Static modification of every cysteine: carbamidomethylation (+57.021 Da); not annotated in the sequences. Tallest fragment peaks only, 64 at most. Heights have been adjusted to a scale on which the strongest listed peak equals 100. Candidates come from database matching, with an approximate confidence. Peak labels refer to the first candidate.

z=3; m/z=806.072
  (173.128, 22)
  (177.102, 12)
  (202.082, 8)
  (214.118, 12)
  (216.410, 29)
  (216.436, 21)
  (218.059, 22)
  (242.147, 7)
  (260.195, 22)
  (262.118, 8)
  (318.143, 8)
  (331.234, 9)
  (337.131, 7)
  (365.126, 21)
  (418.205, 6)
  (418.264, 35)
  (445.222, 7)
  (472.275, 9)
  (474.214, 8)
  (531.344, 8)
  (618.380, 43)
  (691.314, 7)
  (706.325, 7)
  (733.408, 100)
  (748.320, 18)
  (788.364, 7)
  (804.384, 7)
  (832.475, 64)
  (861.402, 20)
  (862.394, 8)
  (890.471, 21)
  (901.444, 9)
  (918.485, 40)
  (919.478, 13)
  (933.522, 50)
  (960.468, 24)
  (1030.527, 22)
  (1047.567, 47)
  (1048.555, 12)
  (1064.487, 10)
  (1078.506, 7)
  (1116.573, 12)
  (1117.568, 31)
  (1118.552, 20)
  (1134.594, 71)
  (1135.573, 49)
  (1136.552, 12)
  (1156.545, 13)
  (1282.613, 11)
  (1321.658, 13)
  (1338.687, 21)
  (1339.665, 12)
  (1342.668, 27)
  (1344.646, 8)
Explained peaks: 202.082 int. SN, 218.059 int. CG, 260.195 y2+, 262.118 int. GFG, 331.234 y3+, 365.126 int. CGF, 418.264 y4+, 445.222 int. KANM, 531.344 y5+, 618.380 y6+, 733.408 y7+, 832.475 y8+, 918.485 b9+, 933.522 y9+, 1030.527 y10-NH3+, 1047.567 y10+, 1078.506 b10+, 1117.568 y11-NH3+, 1134.594 y11+, 1282.613 b12+, 1321.658 y13-NH3+, 1338.687 y13+
Likeliest peptide: VKANMGFGICGFSNTVDSLSAIK (confident, 99%)
Modifications: only the fixed ones; Formula: C105H170N28O33S2; Bond coverage: 12 of 22; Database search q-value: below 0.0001; Protein: Formate acetyltransferase (pfl, Q59934); Taxon: Streptococcus mutans; Measured neutral mass: 2415.194 Da

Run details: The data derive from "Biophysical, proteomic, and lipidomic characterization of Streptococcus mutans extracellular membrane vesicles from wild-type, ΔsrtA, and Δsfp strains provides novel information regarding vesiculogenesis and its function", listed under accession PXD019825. Sample origin: Streptococcus mutans serotype C. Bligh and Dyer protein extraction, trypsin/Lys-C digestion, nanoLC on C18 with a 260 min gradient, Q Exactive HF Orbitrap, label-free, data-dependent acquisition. The digestion used trypsin. The mass spectrometer used for acquisition was Q Exactive HF.